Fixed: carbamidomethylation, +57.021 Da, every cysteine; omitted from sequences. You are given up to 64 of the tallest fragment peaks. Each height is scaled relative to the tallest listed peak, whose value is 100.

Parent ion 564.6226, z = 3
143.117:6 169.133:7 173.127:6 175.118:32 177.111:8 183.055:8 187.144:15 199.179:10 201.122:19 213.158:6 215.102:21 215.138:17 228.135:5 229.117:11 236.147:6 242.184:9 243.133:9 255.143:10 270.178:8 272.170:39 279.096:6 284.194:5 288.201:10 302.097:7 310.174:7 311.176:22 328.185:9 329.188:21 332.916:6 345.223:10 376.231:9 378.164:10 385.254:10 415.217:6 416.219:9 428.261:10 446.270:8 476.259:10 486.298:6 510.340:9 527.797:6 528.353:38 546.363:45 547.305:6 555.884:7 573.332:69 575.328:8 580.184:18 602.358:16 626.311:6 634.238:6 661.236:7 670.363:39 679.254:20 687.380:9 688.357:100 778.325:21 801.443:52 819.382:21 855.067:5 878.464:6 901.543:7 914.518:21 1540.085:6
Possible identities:
* DGEN(deam)YVVLLDSTLPR [0.99]
PTMs: deamidation on N4
Molecular formula: C74H118N18O27
Calculated mass: 1690.8414 Da
Error: +2.7 ppm
Cleavages seen: 11 of 14
Observed mass: 1690.846 Da
Residues whose order the peaks leave open: D1-E3, N4-Y5
Annotation:
143.117 6 none
169.133 7 none
173.127 6 none
175.118 32 y1
177.111 8 none
183.055 8 none
187.144 15 int. TL-CO
199.179 10 none
201.122 19 int. LD-CO
213.158 6 int. VL
215.102 21 none
215.138 17 int. TL
228.135 5 none
229.117 11 int. LD
236.147 6 none
242.184 9 none
243.133 9 none
255.143 10 y2-NH3
270.178 8 none
272.170 39 y2
279.096 6 int. N(deam)Y
284.194 5 none
288.201 10 none
302.097 7 b3
310.174 7 none
311.176 22 none
328.185 9 none
329.188 21 none
332.916 6 none
345.223 10 none
376.231 9 none
378.164 10 int. N(deam)YV
385.254 10 y3
415.217 6 none
416.219 9 none
428.261 10 none
446.270 8 none
476.259 10 none
486.298 6 y4
510.340 9 none
527.797 6 none
528.353 38 none
546.363 45 none
547.305 6 none
555.884 7 none
573.332 69 y5
575.328 8 none
580.184 18 b5
602.358 16 none
626.311 6 none
634.238 6 none
661.236 7 b6-H2O
670.363 39 none
679.254 20 b6
687.380 9 none
688.357 100 y6
778.325 21 b7
801.443 52 y7
819.382 21 none
855.067 5 none
878.464 6 none
901.543 7 none
914.518 21 y8
1540.085 6 none

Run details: The biological source of the sample is Homo sapiens. Conditions of this sample: run type: fraction series; strain: Jurkat; material: cell lysate; extract: ubiquitinated peptides (COFRADIC enrichment); method: Q Exactive. Digestion was done with trypsin. The experiment used HCD for fragmentation.